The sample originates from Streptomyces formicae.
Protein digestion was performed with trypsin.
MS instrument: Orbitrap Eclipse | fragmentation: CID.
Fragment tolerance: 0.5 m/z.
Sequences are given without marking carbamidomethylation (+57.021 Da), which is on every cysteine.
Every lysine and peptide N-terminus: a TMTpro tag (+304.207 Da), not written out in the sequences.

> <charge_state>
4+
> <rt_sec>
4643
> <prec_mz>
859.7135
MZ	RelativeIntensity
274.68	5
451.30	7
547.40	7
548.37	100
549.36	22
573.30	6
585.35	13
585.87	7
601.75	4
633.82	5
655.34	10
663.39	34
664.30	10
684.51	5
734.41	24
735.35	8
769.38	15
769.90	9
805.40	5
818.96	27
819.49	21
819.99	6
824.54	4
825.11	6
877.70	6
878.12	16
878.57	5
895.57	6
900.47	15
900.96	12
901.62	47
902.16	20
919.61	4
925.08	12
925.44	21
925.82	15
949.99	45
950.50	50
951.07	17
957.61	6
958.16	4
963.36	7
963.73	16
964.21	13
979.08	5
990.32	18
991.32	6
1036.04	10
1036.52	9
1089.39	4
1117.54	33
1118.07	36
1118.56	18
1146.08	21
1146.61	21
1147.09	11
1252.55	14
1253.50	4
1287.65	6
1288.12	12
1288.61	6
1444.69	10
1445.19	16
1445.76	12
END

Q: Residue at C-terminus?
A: That is lysine (K).

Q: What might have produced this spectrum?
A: MSVDKPTGIVYVGDYGPDAGAADPK
Reliability: 0.99

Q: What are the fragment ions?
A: y2 = 548.37 | y16 2+ or b12 2+ = 949.99 | b15 2+ = 1118.07 | y3 = 663.39 | y14 2+ or b10 2+ = 818.96 | y4 = 734.41 | y2 isotope = 549.36 | b16 2+ = 1146.61 | b23 2+ = 1445.19 | y15 2+ or b11 2+ = 900.47 | y13 2+ or b9 2+ = 769.38 | b18 2+ = 1252.55 | b5 2+ = 585.35 | b19 2+ = 1288.12 | b14 2+ = 1036.04 | y3 isotope = 664.30 | y4 isotope = 735.35 | y1 = 451.30 | y9 2+ = 573.30 | b7 2+ = 684.51 | y5 = 805.40 | y2 2+ = 274.68 | b6 2+ = 633.82 | y10 2+ = 601.75

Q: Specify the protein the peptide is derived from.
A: Cytochrome (KY5_6931, A0A291QJP6), residues 289 to 313.

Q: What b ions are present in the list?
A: b5, b6, b7, b14, b15, b16, b18, b19 and b23.

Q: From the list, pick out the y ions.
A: y1, y2, y3, y4, y5, y9 and y10.